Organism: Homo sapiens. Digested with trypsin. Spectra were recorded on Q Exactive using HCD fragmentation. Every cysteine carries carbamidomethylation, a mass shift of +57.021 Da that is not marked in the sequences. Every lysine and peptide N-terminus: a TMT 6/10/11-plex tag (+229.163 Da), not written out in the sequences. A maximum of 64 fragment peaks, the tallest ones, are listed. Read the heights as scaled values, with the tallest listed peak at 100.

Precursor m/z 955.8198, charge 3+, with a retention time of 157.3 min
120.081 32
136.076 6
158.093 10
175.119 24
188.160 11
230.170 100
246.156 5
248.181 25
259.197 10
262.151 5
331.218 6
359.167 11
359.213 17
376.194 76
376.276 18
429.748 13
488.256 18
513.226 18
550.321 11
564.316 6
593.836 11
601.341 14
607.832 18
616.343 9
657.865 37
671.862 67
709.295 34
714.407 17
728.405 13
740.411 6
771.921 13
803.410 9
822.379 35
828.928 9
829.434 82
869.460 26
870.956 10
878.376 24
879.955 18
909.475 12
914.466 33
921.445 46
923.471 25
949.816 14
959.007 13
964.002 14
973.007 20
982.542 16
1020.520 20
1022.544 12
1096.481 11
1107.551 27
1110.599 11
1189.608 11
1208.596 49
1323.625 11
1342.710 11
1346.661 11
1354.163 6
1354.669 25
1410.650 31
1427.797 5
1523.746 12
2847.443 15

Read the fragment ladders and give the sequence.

Precursor m/z = 955.8198, charge = 3+, neutral mass = 2864.438 Da.

Reading from the C-terminal end, the y series starts at water plus a proton (19.018):
y1 175.119: +156.101 = R
y2 262.151: +87.032 = S
y3 376.194: +114.043 = N
y ion 709.295: +333.101 = a gap that may be M(+15.99) + W (this step gives no order)
y ion 822.379: +113.084 = L/I
y ion 921.445: +99.066 = V
y ion 1020.520: +99.075 = V
y ion 1107.551: +87.031 = S
y ion 1208.596: +101.045 = T
y ion 1323.625: +115.029 = D
y ion 1410.650: +87.025 = S
y ion 1523.746: +113.096 = L/I
Last y -> MH+ (whole peptide): 1341.70 = a gap, not read here

The b series is read from the N-terminus and starts from a proton (1.007):
b1 359.213: +358.206 = E with the terminal +229.16
b2 488.256: +129.043 = E
b3 601.341: +113.085 = L/I
b ion 1342.710: +741.369 = a gap, not read here

The steps fix EEL{741.369}LSDTSVVL{333.101}NSR, where a mass stands for residues that they leave open. L = Leu or Ile.

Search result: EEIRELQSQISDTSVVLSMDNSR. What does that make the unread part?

RELQSQ weighs 741.377, for the gap of 741.369.
SMD weighs 333.099, for the gap of 333.101.
Total: 2864.439 Da calculated, 2864.438 Da from the precursor.

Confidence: 0.99
Annotation:
| m/z | ion |
|---|---|
| 230.170 | intact tag |
| 829.434 | b(12)++ |
| 376.194 | y(3) |
| 671.862 | b(9)++ |
| 1208.596 | y(11) |
| 921.445 | y(8) |
| 822.379 | y(7) |
| 709.295 | y(6) |
| 914.466 | b(14)-H2O++ |
| 1410.650 | y(13) |
| 1107.551 | y(10) |
| 869.460 | b(5)-NH3 |
| 923.471 | b(14)++ |
| 175.119 | y(1) |
| 973.007 | b(15)++ |
| 1020.520 | y(9) |
| 879.955 | b(13)++ |
| 488.256 | b(2) |
| 607.832 | b(8)++ |
| 359.213 | b(1) |
| 982.542 | b(6)-NH3 |
| 601.341 | b(3) |
| 949.816 | p-H2O+++ |
| 964.002 | b(15)-H2O++ |
| 728.405 | b(10)++ |
| 771.921 | b(11)++ |
| 1022.544 | b(16)++ |
| 1523.746 | y(14) |
| 1110.599 | b(7)-NH3 |
| 1342.710 | b(9) |
| 359.167 | y(3)-NH3 |
| 1189.608 | y(21)++ |
| 1323.625 | y(12) |
| 158.093 | y(1)-NH3 |
| 870.956 | b(13)-H2O++ |
| 331.218 | a(1) |
| 564.316 | b(7)++ |
| 740.411 | b(4)-NH3 |
| 262.151 | y(2) |